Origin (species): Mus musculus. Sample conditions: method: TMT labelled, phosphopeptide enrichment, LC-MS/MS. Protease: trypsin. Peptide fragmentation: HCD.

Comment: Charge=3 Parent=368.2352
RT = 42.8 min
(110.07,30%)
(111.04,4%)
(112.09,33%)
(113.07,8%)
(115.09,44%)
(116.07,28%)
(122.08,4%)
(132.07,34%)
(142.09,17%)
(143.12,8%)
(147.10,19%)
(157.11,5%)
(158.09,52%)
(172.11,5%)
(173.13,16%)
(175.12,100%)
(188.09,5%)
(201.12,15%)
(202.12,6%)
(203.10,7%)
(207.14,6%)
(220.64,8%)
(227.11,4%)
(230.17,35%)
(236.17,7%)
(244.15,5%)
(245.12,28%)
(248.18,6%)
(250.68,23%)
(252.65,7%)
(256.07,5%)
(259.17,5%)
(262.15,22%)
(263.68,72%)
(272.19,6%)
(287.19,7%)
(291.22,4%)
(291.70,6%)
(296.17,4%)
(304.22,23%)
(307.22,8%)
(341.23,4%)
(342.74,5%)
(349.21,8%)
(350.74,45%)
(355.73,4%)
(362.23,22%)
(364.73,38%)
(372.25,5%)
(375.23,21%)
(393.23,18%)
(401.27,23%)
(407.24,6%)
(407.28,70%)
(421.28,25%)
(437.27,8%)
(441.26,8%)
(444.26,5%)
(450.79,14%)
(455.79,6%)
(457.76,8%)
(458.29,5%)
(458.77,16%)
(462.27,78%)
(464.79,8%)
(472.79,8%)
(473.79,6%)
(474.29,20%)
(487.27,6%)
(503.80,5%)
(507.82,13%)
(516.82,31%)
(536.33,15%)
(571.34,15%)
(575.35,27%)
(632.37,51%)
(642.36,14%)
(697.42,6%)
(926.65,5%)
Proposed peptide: (tmt)-TQRLLSR (50%); or (tmt)-GIATRLSR (10%)
Another sequence also explains some of the peaks.
Identified fragments for the leading candidate: 175.12: y1, 262.15: y2, 375.23: y3, 364.73: b4^2+, 421.28: b5^2+, 464.79: b6^2+, 157.11: y1-H2O, 158.09: y1-NH3, 245.12: y2-NH3, 441.26: b2-H2O, 355.73: b4-H2O^2+, 455.79: b6-H2O^2+, 362.23: precursor-H2O^3+, 112.09: R-NH3 immonium, 230.17: whole tag